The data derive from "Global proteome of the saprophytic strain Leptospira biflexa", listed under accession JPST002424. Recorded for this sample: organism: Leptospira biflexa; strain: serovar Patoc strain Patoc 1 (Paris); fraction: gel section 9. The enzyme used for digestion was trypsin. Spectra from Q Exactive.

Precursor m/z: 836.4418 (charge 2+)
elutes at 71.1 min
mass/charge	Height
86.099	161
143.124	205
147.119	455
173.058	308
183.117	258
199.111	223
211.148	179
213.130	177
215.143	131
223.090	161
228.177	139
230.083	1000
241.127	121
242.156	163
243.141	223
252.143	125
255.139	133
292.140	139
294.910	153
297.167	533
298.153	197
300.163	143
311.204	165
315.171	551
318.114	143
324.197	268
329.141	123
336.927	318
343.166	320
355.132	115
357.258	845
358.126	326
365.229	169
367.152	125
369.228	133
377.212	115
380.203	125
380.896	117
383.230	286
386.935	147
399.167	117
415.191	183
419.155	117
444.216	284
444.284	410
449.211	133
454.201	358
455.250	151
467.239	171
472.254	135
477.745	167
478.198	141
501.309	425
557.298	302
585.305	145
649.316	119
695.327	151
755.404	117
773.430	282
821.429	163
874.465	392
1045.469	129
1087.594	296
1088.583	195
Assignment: GDGLEIVNTSNAGSPLK (prob. 99%)
Theoretical neutral mass: 1670.8475 Da
Precursor mass error: +12.9 ppm
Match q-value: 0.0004
Observed mass: 1670.869 Da
Residues the ladder does not order: G1-D2, E5-I6, V7-N8, S10-A12, P15-L16
Identified fragments: 86.099 (immonium L/I), 147.119 (y1), 173.058 (b2), 230.083 (b3), 300.163 (int(GLE)), 315.171 (a4), 343.166 (b4), 357.258 (y3), 415.191 (int(DGLE)), 444.284 (y4), 454.201 (b5-H2O), 501.309 (y5), 557.298 (a6), 585.305 (b6), 755.404 (y8-H2O), 773.430 (y8), 874.465 (y9), 1087.594 (y11), 1088.583 (y11 M+1)